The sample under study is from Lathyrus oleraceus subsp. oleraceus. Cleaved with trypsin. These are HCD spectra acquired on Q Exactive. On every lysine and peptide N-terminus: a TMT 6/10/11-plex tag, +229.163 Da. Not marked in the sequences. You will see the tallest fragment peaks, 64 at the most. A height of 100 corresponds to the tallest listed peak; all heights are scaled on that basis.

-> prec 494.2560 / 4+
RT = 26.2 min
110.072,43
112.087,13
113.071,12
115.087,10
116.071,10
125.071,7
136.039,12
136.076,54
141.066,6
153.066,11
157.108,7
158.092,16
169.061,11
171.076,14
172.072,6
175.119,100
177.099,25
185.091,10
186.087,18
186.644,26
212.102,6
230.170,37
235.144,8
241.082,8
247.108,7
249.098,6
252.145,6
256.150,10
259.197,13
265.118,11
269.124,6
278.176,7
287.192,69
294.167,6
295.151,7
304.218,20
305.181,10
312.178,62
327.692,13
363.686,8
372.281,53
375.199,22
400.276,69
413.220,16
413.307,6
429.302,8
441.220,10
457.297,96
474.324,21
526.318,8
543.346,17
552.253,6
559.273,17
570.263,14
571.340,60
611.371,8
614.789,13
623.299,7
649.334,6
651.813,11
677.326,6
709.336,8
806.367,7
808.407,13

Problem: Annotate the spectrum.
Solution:
175.119  y1
312.178  y2
441.220  y3
570.263  y4
363.686  y5 2+
413.220  y6 2+
559.273  y8 2+
623.299  y9 2+
651.813  y10 2+
287.192  b1
400.276  b2
457.297  b3
571.340  b4
157.108  y1-H2O
158.092  y1-NH3
294.167  y2-H2O
295.151  y2-NH3
552.253  y4-H2O
709.336  y5-NH3
808.407  y6-NH3
614.789  y9-NH3 2+
259.197  a1
372.281  a2
429.302  a3
543.346  a4
172.072  int(GN)
186.087  int(GQ)
110.072  immonium H
112.087  immonium R-NH3
136.076  immonium Y
230.170  whole tag

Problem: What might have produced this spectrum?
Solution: GIGNTGQEYVREEHR 99%